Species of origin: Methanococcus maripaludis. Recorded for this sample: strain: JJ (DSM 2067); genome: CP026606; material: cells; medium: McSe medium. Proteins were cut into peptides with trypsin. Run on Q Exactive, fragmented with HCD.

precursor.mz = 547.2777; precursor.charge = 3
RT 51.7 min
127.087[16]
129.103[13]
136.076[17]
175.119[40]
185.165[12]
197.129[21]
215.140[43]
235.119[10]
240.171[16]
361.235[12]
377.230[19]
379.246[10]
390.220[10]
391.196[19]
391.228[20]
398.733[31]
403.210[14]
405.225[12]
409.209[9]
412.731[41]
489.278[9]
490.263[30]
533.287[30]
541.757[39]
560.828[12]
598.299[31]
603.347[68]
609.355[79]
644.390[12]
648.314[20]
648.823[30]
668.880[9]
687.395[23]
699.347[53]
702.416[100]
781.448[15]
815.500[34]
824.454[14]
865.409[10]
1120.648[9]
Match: EITTIYRN[+0.9840]DGVAMR (prob. 98%)
Precursor mass error: +4.7 ppm; Explained intensity: 30%; Neutral mass: 1638.811 Da; Stretches of unproven order: E1-I2, Y6-N8, G10-M13
What each peak is:
136.076 Y immonium
175.119 y1
215.140 a2
533.287 y5
541.757 y9++
598.299 y10++
648.314 y6
648.823 y11++
699.347 y12++